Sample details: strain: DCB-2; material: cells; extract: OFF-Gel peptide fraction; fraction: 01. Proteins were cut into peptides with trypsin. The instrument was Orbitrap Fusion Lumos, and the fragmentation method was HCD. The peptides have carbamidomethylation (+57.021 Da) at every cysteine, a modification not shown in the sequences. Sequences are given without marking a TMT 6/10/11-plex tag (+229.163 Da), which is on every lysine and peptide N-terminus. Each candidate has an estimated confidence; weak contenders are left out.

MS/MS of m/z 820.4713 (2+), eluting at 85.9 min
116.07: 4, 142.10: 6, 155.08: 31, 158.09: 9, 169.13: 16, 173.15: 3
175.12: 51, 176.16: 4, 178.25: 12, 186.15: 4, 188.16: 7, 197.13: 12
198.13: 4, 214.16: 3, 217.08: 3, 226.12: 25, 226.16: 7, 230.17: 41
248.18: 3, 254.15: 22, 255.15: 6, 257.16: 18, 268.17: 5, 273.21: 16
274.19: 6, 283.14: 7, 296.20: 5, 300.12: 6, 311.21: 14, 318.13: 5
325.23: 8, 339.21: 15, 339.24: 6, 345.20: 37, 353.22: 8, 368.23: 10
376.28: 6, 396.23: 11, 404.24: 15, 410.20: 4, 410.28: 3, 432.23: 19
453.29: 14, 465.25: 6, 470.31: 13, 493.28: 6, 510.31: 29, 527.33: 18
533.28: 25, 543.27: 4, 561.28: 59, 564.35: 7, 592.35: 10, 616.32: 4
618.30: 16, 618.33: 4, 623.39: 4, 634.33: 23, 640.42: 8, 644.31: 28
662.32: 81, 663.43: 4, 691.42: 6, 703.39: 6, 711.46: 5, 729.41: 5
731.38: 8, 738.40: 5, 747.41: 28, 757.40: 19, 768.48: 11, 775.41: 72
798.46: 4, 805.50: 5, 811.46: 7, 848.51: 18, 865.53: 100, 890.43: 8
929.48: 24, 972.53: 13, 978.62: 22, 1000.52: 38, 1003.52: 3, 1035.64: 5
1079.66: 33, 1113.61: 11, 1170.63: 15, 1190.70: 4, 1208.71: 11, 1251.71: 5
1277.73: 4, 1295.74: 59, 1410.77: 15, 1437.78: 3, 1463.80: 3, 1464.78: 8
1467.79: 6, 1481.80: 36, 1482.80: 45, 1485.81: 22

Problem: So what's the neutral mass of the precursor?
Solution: It is 1638.928 Da, since (m/z − 1.00728) × 2 gives that value.

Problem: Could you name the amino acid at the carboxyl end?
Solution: R, that is, arginine.

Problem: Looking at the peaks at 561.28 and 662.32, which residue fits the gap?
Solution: The residue mass of threonine (T) is 101.05, which matches the gap of 101.04.

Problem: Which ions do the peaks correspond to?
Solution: 175.12 is y1 +R; 274.19 is y2 +V; 470.31 is y4 +PV; 527.33 is y5 +G; 640.42 is y6 +I; 711.46 is y7 +A; 768.48 is y8 +G; 865.53 is y9 +P; 978.62 is y10 +L; 1079.66 is y11 +T; 1208.71 is y12 +E; 1295.74 is y13 +S; 345.20 is b1 +D; 432.23 is b2 +S; 561.28 is b3 +E; 662.32 is b4 +T; 775.41 is b5 +L; 929.48 is b7 +PG; 1000.52 is b8 +A; 1113.61 is b9 +I; 1170.63 is b10 +G; 158.09 is y1-NH3; 257.16 is y2-NH3; 453.29 is y4-NH3; 510.31 is y5-NH3; 623.39 is y6-NH3; 848.51 is y9-NH3; 1190.70 is y12-H2O; 1277.73 is y13-H2O; 543.27 is b3-H2O; 644.31 is b4-H2O; 757.40 is b5-H2O; 404.24 is a2; 533.28 is a3; 634.33 is a4; 747.41 is a5; 972.53 is a8; 811.46 is precursor-H2O^2+; 155.08 is internal PG; 169.13 is internal PV-CO; 197.13 is internal PV; 217.08 is internal SE; 226.12 is internal PGA; 254.15 is internal GPV; 268.17 is internal LPG; 296.20 is internal PVV; 300.12 is internal SET-H2O; 318.13 is internal SET; 339.21 is internal LPGA; 353.22 is internal GPVV; 396.23 is internal PGAIG; 493.28 is internal PGAIGP; 230.17 is cleaved tag

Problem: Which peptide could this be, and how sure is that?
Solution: DSETLPGAIGPVVR
Posterior probability: 99%
Competing matches: none close

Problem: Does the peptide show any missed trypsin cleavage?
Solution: There are none.